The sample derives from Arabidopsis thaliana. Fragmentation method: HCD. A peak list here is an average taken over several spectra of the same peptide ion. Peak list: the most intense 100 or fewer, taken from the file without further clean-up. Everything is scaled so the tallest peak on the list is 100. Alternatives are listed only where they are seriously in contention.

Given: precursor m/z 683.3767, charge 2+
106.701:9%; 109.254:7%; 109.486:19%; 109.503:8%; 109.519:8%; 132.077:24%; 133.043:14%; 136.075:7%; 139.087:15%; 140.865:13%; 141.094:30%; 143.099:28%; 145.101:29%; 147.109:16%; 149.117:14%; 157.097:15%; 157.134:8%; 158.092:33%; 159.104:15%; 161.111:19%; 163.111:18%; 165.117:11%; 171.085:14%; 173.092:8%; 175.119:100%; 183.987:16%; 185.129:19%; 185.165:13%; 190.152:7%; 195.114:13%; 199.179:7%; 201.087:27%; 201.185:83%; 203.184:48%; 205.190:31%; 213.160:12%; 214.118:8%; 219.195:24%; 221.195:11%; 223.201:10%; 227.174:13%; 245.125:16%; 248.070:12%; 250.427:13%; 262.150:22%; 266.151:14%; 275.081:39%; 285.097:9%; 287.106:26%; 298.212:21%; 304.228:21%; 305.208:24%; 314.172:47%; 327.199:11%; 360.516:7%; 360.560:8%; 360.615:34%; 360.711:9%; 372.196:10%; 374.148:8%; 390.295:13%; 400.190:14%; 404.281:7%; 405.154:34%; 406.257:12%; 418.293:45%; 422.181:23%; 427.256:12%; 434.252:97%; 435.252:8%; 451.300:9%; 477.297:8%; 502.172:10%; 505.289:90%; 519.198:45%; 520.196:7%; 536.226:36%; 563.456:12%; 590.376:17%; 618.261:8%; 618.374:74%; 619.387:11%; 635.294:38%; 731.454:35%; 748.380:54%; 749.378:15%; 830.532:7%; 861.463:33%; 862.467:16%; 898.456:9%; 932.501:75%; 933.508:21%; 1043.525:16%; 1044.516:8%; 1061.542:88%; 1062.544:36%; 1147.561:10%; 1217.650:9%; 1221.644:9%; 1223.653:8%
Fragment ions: 133.043 -> C(cam) immonium, 158.092 -> y1-NH3, 175.119 -> y1, 245.125 -> y2-NH3, 262.150 -> y2, 298.212 -> int(AIL), 305.208 -> tag ion, 327.199 -> int(LVN), 374.148 -> int(VNC(+57.02)), 405.154 -> y3-NH3, 406.257 -> a1, 422.181 -> y3, 434.252 -> b1, 435.252 -> b1 iso1, 477.297 -> a2, 505.289 -> b2, 519.198 -> y4-NH3, 520.196 -> y4-NH3 iso1, 536.226 -> y4, 590.376 -> a3, 618.261 -> y5-NH3, 618.374 -> b3, 619.387 -> b3 iso1, 635.294 -> y5, 731.454 -> b4, 748.380 -> y6, 749.378 -> y6 iso1, 830.532 -> b5, 861.463 -> y7, 862.467 -> y7 iso1, 932.501 -> y8, 933.508 -> y8 iso1
ID: (+304.21)-EAILVNC(+57.02)SR
Reliability: very high, 99%
PTMs: an iTRAQ 8-plex tag on the N-terminus and carbamidomethylation on C7 | Formula: C50[13C]7H100N17[15N]O18S | Cleavages seen: 8 of 8